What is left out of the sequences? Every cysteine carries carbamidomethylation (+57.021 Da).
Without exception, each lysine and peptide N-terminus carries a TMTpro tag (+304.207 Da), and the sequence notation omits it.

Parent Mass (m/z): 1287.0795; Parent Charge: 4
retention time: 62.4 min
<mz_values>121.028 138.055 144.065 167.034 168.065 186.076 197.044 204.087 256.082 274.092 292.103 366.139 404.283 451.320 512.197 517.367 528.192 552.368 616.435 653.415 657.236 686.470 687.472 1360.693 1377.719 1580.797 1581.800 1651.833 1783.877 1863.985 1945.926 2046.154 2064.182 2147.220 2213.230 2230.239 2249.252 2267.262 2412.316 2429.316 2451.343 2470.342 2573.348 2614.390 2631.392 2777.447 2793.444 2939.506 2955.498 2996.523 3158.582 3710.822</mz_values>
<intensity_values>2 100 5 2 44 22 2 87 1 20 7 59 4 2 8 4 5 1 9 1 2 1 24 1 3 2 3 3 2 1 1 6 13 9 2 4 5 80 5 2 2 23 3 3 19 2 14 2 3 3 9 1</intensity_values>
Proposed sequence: VLVAPPSEEAN(+3081.09)TTK, 0.90
Modified residues: an N-glycan of composition HexNAc6Hex7Fuc1NeuAc2 on N11 | Intensity explained: 82% | Bonds covered: 7 of 13 | Observed mass: 5144.289 Da
Assignments: 138.055 -> HexNAc fragment oxonium, 144.065 -> HexNAc fragment oxonium, 168.065 -> HexNAc-2H2O oxonium, 186.076 -> HexNAc-H2O oxonium, 204.087 -> HexNAc oxonium, 274.092 -> NeuAc-H2O oxonium, 292.103 -> NeuAc oxonium, 366.139 -> HexHexNAc oxonium, 404.283 -> b1, 451.320 -> y1, 512.197 -> HexHexNAcFuc oxonium, 517.367 -> b2, 528.192 -> Hex2HexNAc oxonium, 552.368 -> y2, 616.435 -> b3, 653.415 -> y3, 657.236 -> HexHexNAcNeuAc oxonium, 687.472 -> b4, 1360.693 -> y10-NH3, 1377.719 -> y10, 2064.182 -> Y0, 2267.262 -> Y1, 2470.342 -> Y2

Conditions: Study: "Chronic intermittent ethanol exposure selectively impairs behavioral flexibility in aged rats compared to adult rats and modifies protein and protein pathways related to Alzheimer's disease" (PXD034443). Derived from Rattus norvegicus. Sample details: material: hippocampus; time: young adult (8 weeks old at start); tmt mix: ethanol gavage and water gavage rats; fraction: 23. Cleaved with trypsin. Spectra were acquired on Q Exactive HF.